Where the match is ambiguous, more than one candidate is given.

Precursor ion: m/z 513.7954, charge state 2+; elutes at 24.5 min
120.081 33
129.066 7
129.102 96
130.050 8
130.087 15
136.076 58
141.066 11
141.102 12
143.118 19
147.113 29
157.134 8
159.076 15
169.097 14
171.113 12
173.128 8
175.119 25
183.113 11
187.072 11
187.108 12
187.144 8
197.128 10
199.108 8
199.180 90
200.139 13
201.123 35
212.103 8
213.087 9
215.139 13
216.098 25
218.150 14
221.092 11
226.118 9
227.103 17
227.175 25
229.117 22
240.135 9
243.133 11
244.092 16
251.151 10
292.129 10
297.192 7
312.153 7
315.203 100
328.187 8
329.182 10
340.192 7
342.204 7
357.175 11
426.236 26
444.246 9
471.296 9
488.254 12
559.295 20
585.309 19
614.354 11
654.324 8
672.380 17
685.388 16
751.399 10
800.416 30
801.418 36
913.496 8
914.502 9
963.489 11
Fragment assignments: 129.102 (y1-H2O); 130.087 (y1-NH3); 147.113 (y1); 199.180 (a2); 200.139 (y2-H2O); 201.123 (y2-NH3); 218.150 (y2); 227.175 (b2); 244.092 (int. DAG); 297.192 (y3-H2O); 315.203 (y3); 342.204 (b3); 357.175 (int. LDAG); 426.236 (y4-H2O); 444.246 (y4); 614.354 (y6); 685.388 (y7); 800.416 (y8); 913.496 (y9); 914.502 (y9 iso1)
Peptide call: ILDAGIEPAK
P(correct): 0.99
Monoisotopic mass: 1025.5757 Da
Error: +0.5 ppm
Bond coverage: 8 of 9
Protein match: Catalase-peroxidase (katG, A0A177E2R1)
Cleavage: one end was not made by the enzyme
Residues the ladder does not order: G5-I6

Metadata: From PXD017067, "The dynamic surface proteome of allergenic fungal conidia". Proteolysis: trypsin. These spectra were measured on Q Exactive.